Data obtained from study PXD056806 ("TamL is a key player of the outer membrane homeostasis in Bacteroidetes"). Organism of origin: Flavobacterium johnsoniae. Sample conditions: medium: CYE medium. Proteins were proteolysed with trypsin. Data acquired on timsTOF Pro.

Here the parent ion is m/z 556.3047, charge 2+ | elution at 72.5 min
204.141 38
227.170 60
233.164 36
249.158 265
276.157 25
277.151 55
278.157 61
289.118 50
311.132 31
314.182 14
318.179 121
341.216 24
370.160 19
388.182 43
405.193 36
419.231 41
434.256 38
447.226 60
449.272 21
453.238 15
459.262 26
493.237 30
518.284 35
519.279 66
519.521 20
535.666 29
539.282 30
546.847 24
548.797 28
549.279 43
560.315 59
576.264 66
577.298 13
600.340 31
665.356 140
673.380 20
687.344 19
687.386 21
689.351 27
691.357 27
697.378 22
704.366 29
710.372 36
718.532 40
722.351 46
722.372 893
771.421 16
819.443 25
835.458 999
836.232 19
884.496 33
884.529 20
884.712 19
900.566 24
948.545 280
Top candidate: YLIGFLEEK
Match confidence: 99%
Alternatives: nothing close
Modified residues: none; Chemical formula: C54H82N10O15; Monoisotopic mass: 1110.5961 Da; Error: -1.1 ppm; Cleavages seen: 7 of 8; Taxon: Flavobacterium johnsoniae; Residues the ladder does not order: E8-K9
Peaks accounted for:
204.141 38 unknown
227.170 60 unknown
233.164 36 unknown
249.158 265 a2
276.157 25 y2
277.151 55 b2
278.157 61 unknown
289.118 50 unknown
311.132 31 unknown
314.182 14 unknown
318.179 121 unknown
341.216 24 unknown
370.160 19 unknown
388.182 43 unknown
405.193 36 y3
419.231 41 unknown
434.256 38 unknown
447.226 60 int(GFLE)
449.272 21 unknown
453.238 15 unknown
459.262 26 unknown
493.237 30 unknown
518.284 35 y4
519.279 66 unknown
519.521 20 unknown
535.666 29 unknown
539.282 30 unknown
546.847 24 unknown
548.797 28 unknown
549.279 43 unknown
560.315 59 unknown
576.264 66 unknown
577.298 13 unknown
600.340 31 unknown
665.356 140 y5
673.380 20 unknown
687.344 19 unknown
687.386 21 unknown
689.351 27 unknown
691.357 27 unknown
697.378 22 unknown
704.366 29 y6-H2O
710.372 36 unknown
718.532 40 unknown
722.351 46 unknown
722.372 893 y6
771.421 16 unknown
819.443 25 unknown
835.458 999 y7
836.232 19 unknown
884.496 33 unknown
884.529 20 unknown
884.712 19 unknown
900.566 24 unknown
948.545 280 y8